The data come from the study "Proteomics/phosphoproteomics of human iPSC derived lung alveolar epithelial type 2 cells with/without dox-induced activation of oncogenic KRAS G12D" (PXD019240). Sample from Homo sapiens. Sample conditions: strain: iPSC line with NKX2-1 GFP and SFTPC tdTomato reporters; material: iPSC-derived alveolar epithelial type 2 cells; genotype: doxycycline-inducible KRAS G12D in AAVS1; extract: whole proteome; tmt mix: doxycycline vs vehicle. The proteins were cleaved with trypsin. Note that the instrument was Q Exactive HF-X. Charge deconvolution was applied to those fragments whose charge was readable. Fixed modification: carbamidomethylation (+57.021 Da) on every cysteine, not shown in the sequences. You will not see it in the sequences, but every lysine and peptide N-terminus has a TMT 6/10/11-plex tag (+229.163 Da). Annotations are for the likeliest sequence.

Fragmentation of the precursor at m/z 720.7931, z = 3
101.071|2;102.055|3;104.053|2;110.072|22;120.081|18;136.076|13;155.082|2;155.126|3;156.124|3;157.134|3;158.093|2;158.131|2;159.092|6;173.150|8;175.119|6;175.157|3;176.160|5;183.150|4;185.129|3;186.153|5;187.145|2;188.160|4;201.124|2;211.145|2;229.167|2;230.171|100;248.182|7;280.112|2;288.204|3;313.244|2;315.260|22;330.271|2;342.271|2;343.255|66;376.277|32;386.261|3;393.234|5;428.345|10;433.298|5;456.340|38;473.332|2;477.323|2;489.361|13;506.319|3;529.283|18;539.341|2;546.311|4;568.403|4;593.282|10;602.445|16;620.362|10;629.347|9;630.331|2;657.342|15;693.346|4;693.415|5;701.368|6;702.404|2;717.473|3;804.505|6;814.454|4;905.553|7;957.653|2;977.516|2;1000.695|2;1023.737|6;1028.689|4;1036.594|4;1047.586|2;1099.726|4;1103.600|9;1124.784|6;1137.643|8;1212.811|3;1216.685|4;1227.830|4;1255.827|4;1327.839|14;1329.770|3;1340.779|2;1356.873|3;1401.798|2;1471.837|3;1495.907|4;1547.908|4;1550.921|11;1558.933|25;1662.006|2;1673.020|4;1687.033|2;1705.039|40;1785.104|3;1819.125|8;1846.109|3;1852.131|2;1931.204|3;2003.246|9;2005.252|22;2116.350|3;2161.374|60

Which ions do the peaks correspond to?
230.171 -> tag ion | 343.255 -> b1 | 1705.039 -> y11 | 456.340 -> b2 | 376.277 -> y1 | 1558.933 -> b10 | 315.260 -> a1 | 602.445 -> y3 | 489.361 -> y2 | 428.345 -> a2 | 1137.643 -> y8 | 905.553 -> y6 | 1023.737 -> b5 | 804.505 -> y5 | 1124.784 -> b6 | 1036.594 -> y7 | 1255.827 -> b7 | 1227.830 -> a7 | 568.403 -> internal-PLK | 1356.873 -> b8 | 717.473 -> y4 | 1785.104 -> b12 | 104.053 -> Imm-M | 1687.033 -> y11-18

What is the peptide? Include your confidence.
LIPLKTMTSDILK (secure, 99%)

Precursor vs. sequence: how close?
Taking 720.7930 as the calculated m/z, the error equals +0.1 ppm.

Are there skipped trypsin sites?
Yes, 1: after K5.